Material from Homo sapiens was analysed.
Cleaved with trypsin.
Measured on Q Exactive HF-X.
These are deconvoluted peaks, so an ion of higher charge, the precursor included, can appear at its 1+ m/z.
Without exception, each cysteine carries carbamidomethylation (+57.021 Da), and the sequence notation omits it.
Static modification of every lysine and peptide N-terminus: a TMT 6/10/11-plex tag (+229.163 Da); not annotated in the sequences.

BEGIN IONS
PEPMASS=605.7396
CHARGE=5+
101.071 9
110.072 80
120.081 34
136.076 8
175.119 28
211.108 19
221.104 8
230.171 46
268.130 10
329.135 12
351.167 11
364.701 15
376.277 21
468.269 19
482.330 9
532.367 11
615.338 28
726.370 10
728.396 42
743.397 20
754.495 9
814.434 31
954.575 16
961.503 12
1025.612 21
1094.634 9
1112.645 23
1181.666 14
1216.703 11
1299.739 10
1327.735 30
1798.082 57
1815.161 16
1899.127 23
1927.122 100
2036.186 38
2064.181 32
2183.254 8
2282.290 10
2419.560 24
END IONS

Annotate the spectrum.
immonium Q = 101.071; immonium H = 110.072; immonium F = 120.081; y1 = 175.119; whole tag = 230.171; y4 = 468.269; b2-NH3 = 482.330; y5 = 615.338; y6-NH3 = 726.370; y6 = 743.397; y7 = 814.434; b6 = 954.575; y8 = 961.503; b7 = 1025.612; b8-H2O = 1094.634; b8 = 1112.645; b9-H2O = 1181.666; a10 = 1299.739; b10 = 1327.735; b12 = 1798.082; a13 = 1899.127; b13 = 1927.122; a14 = 2036.186; b14 = 2064.181; b16 = 2282.290

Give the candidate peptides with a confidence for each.
RIPWTAASSQLKEHFAQFGHVR
Posterior probability: 0.99
Lower-ranked matches: none found

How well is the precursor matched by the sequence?
m/z calculated: 605.7395. Resulting error: +0.1 ppm.

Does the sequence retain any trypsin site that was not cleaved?
It contains 2, located after R1 and K12.

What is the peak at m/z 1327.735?
mz=1327.735; ion=b10; description=the first 10 residues (RIPWTAASSQ), charge 1+